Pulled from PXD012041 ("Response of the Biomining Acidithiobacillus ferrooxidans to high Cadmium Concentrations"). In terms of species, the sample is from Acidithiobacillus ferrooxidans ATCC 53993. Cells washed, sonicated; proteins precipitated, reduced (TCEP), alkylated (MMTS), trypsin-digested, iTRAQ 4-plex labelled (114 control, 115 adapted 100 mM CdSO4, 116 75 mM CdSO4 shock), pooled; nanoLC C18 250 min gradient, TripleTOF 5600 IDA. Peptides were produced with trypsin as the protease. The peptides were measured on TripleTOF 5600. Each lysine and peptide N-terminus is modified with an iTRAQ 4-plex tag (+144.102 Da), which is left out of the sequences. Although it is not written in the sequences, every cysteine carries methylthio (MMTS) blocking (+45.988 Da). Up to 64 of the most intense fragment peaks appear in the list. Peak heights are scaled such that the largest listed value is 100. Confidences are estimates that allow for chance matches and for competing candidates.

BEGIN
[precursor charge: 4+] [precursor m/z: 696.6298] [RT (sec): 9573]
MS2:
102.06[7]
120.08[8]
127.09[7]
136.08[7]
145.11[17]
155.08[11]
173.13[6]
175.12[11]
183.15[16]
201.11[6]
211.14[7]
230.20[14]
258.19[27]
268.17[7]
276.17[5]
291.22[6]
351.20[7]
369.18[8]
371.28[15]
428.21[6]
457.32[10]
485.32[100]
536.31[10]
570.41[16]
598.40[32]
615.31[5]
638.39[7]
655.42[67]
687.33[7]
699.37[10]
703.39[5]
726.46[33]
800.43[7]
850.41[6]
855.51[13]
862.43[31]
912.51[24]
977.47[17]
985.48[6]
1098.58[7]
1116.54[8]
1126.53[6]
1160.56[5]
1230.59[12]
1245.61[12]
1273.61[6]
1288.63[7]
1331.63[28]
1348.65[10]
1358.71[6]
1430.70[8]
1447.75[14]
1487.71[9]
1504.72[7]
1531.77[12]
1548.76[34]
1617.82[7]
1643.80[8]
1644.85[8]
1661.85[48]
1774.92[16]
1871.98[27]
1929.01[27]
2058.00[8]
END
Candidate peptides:
1. IINLGAEGPILTVTNRDYYFLTR (99%)
Chemical formula: C125[13C]3H203N32[15N]O36
Explained intensity: 76%
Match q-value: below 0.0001
From protein: mannose-1-phosphate guanylyltransferase (DN052_11070, A0A2W1K2H7)
Location: 45-67
Organism: Acidithiobacillus ferrooxidans
Stretches of unproven order: T14-R16, F20-L21
Fragment ions: 485.32 [b3], 655.42 [b5], 1661.85 [y13], 1548.76 [y12], 726.46 [b6], 598.40 [b4], 862.43 [y6], 1331.63 [y10-NH3], 258.19 [b1], 1929.01 [y16], 1871.98 [y15], 912.51 [b8], 977.47 [y7], 1774.92 [y14], 371.28 [b2], 1447.75 [y11], 230.20 [a1], 855.51 [b7], 1230.59 [y9-NH3], 1531.77 [y12-NH3], 175.12 [y1], 155.08 [GP internal], 699.37 [y5], 1348.65 [y10], 457.32 [a3], 536.31 [y4], 1430.70 [y11-NH3], 1644.85 [y13-NH3], 120.08 [imm. F], 1116.54 [y8-NH3], 211.14 [PI internal], 136.08 [imm. Y], 638.39 [b5-NH3], 615.31 [y9-H2O++], 276.17 [y2]